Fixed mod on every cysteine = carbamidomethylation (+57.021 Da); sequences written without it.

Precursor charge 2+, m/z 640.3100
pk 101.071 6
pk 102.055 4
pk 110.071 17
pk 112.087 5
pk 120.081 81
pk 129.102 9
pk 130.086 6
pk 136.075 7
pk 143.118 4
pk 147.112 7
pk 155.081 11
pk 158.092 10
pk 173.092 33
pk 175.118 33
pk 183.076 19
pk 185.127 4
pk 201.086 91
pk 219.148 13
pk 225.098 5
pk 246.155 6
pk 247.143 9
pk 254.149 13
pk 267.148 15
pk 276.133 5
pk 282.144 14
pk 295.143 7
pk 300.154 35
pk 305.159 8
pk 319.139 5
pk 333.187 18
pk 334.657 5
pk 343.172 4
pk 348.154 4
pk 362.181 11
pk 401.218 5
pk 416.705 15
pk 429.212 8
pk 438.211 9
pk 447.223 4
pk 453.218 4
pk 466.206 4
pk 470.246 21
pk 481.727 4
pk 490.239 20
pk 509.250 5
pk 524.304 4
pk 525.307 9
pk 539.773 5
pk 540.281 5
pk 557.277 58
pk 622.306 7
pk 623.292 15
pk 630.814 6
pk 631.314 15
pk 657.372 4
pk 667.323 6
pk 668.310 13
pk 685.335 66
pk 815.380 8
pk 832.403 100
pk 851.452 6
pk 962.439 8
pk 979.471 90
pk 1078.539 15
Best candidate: EAVFFQSHSAR selected as M+1
Estimated confidence: probable
Modified residues: none | Calculated mass: 1277.6153 Da | Cleavages seen: 9 of 10 | From protein: DNA-directed RNA polymerase II subunit RPB9 (POLR2I, P36954) | Position in protein: 93-103 | Organism: Homo sapiens | Precursor neutral mass: 1278.605 Da (M+1 peak) | Residues whose order the peaks leave open: E1-A2
Peak annotations: 101.071 imm(Q), 102.055 a1, 110.071 imm(H), 112.087 imm(R-NH3), 120.081 imm(F), 158.092 y1-NH3, 173.092 a2, 175.118 y1, 183.076 b2-H2O, 201.086 b2, 219.148 internal VF-CO, 225.098 internal SH, 246.155 y2, 247.143 internal VF, 267.148 internal FF-CO, 276.133 internal FQ, 282.144 b3-H2O, 295.143 internal FF, 300.154 b3, 333.187 y3, 334.657 y6-NH3++, 343.172 y6++, 416.705 y7++, 429.212 b4-H2O, 447.223 b4, 453.218 y4-NH3, 470.246 y4, 481.727 y8-NH3++, 490.239 y8++, 539.773 y9++, 557.277 y5, 630.814 p-H2O++, 631.314 p-H2O++ isotope, 667.323 y6-H2O, 668.310 y6-NH3, 685.335 y6, 815.380 y7-NH3, 832.403 y7, 962.439 y8-NH3, 979.471 y8, 1078.539 y9

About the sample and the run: organism=Homo sapiens. The sample: strain: HEK293; material: cells; extract: total proteome; method: SILAC labelling; fraction: 14. Proteolysis: trypsin. The fragments were produced by HCD.